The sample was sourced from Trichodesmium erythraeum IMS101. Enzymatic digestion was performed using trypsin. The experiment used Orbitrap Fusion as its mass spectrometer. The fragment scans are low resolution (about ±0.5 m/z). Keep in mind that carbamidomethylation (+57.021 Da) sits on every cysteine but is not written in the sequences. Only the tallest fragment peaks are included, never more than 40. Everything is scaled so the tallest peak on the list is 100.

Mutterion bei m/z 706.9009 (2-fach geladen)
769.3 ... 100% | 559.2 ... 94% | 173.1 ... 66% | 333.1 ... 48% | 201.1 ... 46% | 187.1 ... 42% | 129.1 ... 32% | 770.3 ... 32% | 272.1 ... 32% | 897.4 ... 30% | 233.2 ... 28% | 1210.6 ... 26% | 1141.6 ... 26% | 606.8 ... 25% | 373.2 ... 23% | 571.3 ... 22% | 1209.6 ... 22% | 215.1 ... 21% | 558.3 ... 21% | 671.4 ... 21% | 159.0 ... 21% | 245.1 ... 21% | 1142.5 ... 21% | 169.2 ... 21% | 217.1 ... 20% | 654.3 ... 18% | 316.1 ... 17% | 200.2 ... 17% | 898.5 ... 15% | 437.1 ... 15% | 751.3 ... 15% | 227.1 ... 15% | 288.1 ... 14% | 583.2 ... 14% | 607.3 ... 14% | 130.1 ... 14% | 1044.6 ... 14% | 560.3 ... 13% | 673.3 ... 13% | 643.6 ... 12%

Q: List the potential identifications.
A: SIAPFKPLPEWK
Reliability: secure

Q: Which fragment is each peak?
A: 769.3 [y6], 559.2 [y4], 173.1 [a2], 333.1 [y2], 201.1 [b2], 129.1 [y1-18], 770.3 [y6+i], 272.1 [b3], 897.4 [y7], 1141.6 [y9], 606.8 [y10^2], 571.3 [y9^2], 159.0 [imm. W], 1142.5 [y9+i], 654.3 [y5-18 or y11-18^2], 316.1 [y2-17], 898.5 [y7+i], 751.3 [y6-18], 1044.6 [y8], 560.3 [y4+i]

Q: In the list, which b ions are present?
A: b2 and b3.